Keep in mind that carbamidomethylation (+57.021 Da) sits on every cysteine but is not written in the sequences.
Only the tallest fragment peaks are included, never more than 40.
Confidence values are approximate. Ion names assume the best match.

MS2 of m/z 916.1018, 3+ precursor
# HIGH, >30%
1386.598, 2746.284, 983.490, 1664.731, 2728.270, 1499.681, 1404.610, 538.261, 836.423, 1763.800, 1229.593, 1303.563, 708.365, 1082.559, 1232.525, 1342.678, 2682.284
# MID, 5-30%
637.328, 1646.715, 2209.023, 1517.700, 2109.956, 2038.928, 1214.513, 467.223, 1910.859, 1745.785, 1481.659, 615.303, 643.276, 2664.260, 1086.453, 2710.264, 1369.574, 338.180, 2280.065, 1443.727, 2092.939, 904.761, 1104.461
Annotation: {"338.180": "y2", "467.223": "y3", "538.261": "y4", "637.328": "y5", "708.365": "y6", "836.423": "y7", "983.490": "y8", "1082.559": "y9", "1229.593": "y10", "615.303": "y10++", "1342.678": "y11", "1443.727": "y12", "1104.461": "b11", "1232.525": "b12", "1303.563": "b13", "1404.610": "b14", "1517.700": "b15", "1664.731": "b16", "1763.800": "b17", "1910.859": "b18", "2038.928": "b19", "2109.956": "b20", "2209.023": "b21", "2280.065": "b22", "1086.453": "b11-H2O", "1214.513": "b12-H2O", "643.276": "b13-H2O++", "1386.598": "b14-H2O", "1499.681": "b15-H2O", "1646.715": "b16-H2O", "1745.785": "b17-H2O", "2092.939": "b20-NH3", "2746.284": "p"}
Proposed sequence: QQSHYGGSGTTQATIM(+15.99)VFQAVAEYR
Confidence in the match: confident
Calculated monoisotopic mass: 2745.2817 Da; Mass error: +0.7 ppm; Matched intensity: 87%; Bond coverage: 13 of 24; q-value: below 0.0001; Residues whose order the peaks leave open: Q1-T11, Y24-R25

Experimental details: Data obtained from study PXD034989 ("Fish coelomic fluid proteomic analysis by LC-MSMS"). Digestion: trypsin. The data come from timsTOF Pro.